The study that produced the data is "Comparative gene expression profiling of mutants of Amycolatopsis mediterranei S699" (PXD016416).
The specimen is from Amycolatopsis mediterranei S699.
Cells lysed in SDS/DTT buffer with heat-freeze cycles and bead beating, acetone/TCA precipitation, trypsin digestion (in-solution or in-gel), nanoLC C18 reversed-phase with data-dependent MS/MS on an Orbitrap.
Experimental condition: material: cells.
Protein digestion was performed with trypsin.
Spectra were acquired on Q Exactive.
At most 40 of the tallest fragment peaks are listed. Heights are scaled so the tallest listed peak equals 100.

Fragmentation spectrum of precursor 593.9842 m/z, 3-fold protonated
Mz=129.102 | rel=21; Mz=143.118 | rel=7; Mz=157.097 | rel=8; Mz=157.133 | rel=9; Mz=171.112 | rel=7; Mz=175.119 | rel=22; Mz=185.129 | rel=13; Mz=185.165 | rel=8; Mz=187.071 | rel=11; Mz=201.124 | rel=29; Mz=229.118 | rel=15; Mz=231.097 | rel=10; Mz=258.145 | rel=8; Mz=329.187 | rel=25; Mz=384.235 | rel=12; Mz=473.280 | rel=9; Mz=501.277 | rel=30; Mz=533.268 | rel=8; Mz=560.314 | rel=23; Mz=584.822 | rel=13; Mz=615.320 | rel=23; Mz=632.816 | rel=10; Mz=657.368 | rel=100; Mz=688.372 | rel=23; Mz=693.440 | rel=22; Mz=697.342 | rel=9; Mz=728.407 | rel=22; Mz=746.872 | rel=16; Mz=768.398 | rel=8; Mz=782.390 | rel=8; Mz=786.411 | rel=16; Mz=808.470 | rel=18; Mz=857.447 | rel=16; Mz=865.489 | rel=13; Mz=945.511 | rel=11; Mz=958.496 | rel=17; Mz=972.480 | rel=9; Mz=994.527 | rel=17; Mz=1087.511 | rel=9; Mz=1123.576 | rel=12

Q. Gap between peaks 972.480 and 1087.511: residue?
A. They sit 115.031 apart, and that matches aspartate (D) (residue mass 115.027).

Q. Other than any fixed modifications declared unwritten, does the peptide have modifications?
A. Negative.

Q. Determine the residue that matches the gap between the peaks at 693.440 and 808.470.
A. The gap comes to 115.030. The residue that fits is aspartate (D), residue mass 115.027.

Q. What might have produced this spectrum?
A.
  QRVPLVDGEEPSGLQR, very strong, 98%

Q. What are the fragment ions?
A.
y6+: 657.368
y6++: 329.187
y5+: 560.314
y1+: 175.119
b6+: 693.440
b7+: 808.470
b9+: 994.527
y7+: 786.411
b8+: 865.489
b3+: 384.235
b10+: 1123.576
internal GE: 187.071
y4+: 473.280
y10+: 1087.511
y9+: 972.480
internal SGL: 258.145
y7-H2O+: 768.398
internal GL-CO: 143.118
internal GL: 171.112

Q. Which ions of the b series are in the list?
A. b3, b6, b7, b8, b9 and b10.

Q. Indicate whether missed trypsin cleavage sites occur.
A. 1: after R2.